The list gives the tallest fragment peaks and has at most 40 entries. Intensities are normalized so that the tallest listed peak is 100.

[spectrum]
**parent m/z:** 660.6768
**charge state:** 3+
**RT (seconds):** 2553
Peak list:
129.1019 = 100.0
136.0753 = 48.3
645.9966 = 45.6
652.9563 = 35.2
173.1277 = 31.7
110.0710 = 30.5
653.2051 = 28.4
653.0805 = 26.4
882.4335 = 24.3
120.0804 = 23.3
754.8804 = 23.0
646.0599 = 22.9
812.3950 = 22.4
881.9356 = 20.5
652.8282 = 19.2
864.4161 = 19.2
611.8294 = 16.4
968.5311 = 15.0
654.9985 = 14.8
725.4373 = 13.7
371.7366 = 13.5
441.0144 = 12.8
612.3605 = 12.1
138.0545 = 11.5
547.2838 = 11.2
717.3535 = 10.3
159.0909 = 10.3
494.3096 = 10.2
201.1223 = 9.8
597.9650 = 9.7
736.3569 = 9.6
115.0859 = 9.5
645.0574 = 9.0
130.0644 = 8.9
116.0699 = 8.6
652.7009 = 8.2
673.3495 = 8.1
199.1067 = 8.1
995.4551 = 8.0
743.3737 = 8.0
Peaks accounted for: 371.7366 y6++, 673.3495 y11++, 754.8804 y12++ +Y, 812.3950 y13++ +D, 201.1223 b2+ +TV, 736.3569 b6+, 864.4161 b7+ +Q, 995.4551 b8+ +M, 725.4373 y6-NH3+, 881.9356 y14-NH3++, 173.1277 a2+, 654.9985 parent-NH3+++, 136.0753 immonium Y, 882.4335 y14-NH3++ 13C
Top hit: TVRDYTQMNELQRRLG (99%)
PTMs: none
Chemical formula: C82H138N28O27S
Mass error: +4.0 ppm
Backbone bonds with an ion: 8 of 15
Protein: Glutathione peroxidase 1 (GPX1, P07203)
Location: 52-67
Taxon: Homo sapiens
Neutral mass: 1979.009 Da

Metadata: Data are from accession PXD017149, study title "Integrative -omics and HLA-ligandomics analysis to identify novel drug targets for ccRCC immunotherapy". The sample material stems from Homo sapiens. Experimental condition: material: tumor tissue; clinical group: clear cell renal cell carcinoma; extract: HLA class II peptides (Tü39 and L243 immunoprecipitation). Undigested sample; no protease applied. Spectra from LTQ Orbitrap, fragmentation method HCD.